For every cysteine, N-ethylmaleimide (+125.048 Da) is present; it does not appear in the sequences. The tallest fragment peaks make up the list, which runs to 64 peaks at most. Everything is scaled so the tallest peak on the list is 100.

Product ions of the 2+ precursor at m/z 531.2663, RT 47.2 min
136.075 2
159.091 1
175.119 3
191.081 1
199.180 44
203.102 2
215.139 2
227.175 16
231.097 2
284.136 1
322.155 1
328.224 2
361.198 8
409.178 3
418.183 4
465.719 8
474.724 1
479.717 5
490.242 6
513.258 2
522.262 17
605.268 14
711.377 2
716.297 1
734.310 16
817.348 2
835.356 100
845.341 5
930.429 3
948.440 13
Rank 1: LLTEDEWR
Match probability: 0.99
Chemical formula: C47H72N12O16
Precursor error: -0.8 ppm
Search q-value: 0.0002
Observed mass: 1060.518 Da
Residues the ladder does not order: none
Peak annotations: y6 at 835.356, a2 at 199.180, p-H2O^2 at 522.262, b2 at 227.175, y5 at 734.310, y4 at 605.268, y7 at 948.440, y7-H2O^2 at 465.719, y2 at 361.198, y3 at 490.242, y6^2 at 418.183, y6-H2O^2 at 409.178, y1 at 175.119, y7-H2O at 930.429, int(TE) at 231.097, y6-H2O at 817.348, int(TE-CO) at 203.102, int(LT) at 215.139, b3 at 328.224, y7^2 at 474.724, y5-H2O at 716.297, imm. W at 159.091

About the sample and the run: Species listed for the study: Yarrowia lipolytica and Rhodotorula toruloides. Recorded for this sample: strain: IFO0880; material: cells; method: label-free data-dependent acquisition, Orbitrap Fusion Lumos. The digesting enzyme was trypsin. Fragmentation by HCD.